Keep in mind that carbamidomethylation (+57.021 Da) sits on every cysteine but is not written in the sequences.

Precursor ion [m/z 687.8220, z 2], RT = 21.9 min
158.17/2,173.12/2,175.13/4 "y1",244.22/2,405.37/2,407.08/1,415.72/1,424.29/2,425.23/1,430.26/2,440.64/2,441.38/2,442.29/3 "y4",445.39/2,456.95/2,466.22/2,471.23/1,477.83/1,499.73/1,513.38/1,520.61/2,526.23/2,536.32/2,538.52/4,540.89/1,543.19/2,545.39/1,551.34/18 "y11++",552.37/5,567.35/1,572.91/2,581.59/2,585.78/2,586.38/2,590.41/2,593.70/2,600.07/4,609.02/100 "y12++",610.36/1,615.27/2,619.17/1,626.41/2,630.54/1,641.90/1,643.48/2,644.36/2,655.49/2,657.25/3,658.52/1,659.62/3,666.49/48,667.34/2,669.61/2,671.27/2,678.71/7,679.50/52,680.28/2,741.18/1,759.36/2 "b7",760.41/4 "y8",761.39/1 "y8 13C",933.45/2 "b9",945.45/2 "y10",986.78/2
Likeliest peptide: [Carbamyl]-DDRNAGSSSPIGR
Estimated probability: 0.80
Neutral mass: 1373.629 Da

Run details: The biological material was derived from Methylorubrum extorquens PA1. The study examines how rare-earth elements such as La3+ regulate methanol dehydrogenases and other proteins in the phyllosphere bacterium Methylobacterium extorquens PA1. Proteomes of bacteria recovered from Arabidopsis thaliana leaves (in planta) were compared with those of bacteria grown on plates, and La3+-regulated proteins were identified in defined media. Sample conditions: strain: PA1; material: bacterial cells. The protease here was trypsin. The spectra come from Orbitrap Fusion, and fragmentation was by HCD. Fragments were measured at unit resolution, so match them within 0.5 m/z.